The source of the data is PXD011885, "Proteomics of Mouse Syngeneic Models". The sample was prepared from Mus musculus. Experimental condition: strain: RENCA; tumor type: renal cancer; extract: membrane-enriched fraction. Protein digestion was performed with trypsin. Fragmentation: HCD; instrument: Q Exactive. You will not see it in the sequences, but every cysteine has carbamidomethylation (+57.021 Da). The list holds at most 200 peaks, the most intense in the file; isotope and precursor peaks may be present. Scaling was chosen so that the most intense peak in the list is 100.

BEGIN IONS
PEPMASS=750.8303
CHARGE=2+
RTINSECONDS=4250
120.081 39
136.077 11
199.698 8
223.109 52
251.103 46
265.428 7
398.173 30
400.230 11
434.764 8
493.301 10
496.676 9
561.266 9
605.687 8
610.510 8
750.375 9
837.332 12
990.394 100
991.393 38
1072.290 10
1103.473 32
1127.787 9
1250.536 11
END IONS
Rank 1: SYFLGDECEPQR (highly likely, 90%)
Mods: only the fixed ones
Chemical formula: C64H93N17O23S
Theoretical neutral mass: 1499.6351 Da
Bonds covered: 4 of 11
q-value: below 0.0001
Organism: Mus musculus
Neutral mass: 1499.646 Da
Stretches of unproven order: S1-Y2, G5-E9, P10-R12
Ion assignments:
m/z 400.230: y3
m/z 990.394: y8
m/z 1103.473: y9
m/z 1250.536: y10
m/z 251.103: b2
m/z 398.173: b3
m/z 223.109: a2
m/z 120.081: Imm-F
m/z 136.077: Imm-Y
m/z 991.393: y8 M+1